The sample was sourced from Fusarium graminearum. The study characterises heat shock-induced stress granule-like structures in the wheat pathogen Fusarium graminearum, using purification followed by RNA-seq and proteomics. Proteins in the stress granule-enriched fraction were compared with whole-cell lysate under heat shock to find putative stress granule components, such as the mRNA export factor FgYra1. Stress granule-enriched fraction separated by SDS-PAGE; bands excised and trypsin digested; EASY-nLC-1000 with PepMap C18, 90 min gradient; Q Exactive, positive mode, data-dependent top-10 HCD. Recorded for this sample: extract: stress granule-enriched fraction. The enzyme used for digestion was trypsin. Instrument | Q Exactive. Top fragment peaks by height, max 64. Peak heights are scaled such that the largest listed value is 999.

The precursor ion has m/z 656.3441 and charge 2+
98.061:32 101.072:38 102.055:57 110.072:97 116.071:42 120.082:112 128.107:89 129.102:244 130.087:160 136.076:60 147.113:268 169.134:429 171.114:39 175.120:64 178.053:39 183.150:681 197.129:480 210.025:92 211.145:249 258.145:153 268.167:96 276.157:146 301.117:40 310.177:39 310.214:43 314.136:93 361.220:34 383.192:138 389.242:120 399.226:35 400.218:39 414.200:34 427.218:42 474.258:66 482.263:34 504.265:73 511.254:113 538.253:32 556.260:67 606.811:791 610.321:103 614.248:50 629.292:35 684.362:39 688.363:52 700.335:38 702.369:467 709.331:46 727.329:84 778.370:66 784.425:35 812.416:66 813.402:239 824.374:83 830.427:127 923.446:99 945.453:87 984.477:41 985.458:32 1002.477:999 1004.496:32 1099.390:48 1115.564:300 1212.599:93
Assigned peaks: y1+ = 147.113 | y2+ = 276.157 | y3+ = 389.242 | y4+ = 504.265 | y6+ = 702.369 | y7+ = 830.427 | y8+ = 945.453 | y9+ = 1002.477 | y10+ = 1115.564 | y11++ = 606.811 | b2+ = 197.129 | b3+ = 310.214 | b5+ = 482.263 | b6+ = 610.321 | b9+ = 923.446 | y1-H2O+ = 129.102 | y1-NH3+ = 130.087 | y2-H2O+ = 258.145 | y6-H2O+ = 684.362 | y7-H2O+ = 812.416 | y7-NH3+ = 813.402 | y9-NH3+ = 985.458 | a2+ = 169.134 | int IG = 171.114 | int PI-CO = 183.150 | int PI = 211.145 | int PIG = 268.167 | int GDQ = 301.117 | int PTD = 314.136 | int PIGD = 383.192 | int IGDQ = 414.200 | int PTDI = 427.218 | int PIGDQ = 511.254 | int PTDIE = 556.260 | Imm-Q = 101.072 | Imm-E = 102.055
Hits:
1) VPIGDQPTDIEK [99%]
Elemental formula: C57H94N14O21; Explained intensity: 82%; Protein match: dynamin GTPase (FUG_LOCUS580596, A0A4U9EZ83); Protein positions: 163-174; Organism: Gibberella zeae; Residues the ladder does not order: P7-T8